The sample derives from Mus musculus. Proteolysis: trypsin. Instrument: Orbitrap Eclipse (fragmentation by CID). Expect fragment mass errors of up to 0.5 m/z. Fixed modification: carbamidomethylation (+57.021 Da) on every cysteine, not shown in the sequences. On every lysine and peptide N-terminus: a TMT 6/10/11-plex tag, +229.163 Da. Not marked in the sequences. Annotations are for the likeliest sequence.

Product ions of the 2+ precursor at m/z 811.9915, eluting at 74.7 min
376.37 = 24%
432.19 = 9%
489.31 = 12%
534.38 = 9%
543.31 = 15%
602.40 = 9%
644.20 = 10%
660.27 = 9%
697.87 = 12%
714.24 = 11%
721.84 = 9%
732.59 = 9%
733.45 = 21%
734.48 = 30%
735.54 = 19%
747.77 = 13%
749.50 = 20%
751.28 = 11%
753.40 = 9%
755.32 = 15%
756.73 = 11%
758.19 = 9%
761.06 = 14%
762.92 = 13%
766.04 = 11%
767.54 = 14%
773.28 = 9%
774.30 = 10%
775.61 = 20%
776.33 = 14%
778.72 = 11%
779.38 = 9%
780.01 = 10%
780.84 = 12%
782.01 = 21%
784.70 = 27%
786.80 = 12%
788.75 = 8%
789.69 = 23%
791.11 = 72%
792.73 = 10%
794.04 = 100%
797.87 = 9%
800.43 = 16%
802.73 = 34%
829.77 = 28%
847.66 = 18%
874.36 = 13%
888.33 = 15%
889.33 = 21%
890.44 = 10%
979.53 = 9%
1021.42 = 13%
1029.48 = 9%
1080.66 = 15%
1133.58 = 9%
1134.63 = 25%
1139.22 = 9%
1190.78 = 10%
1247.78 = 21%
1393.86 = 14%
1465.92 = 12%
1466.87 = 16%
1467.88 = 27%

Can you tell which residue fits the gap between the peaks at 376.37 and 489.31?
That is a gap of 112.94, so it matches leucine or isoleucine (L/I) (residue mass 113.08).

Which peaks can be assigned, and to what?
* 376.37 = y1
* 489.31 = y2
* 602.40 = y3
* 749.50 = y4
* 979.53 = y6
* 1080.66 = y7
* 543.31 = b3
* 874.36 = b6
* 1021.42 = b7
* 1134.63 = b8
* 1247.78 = b9
* 802.73 = p-H2O 2+

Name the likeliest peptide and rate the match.
ALETTEFLLK
Assignment confidence: 0.99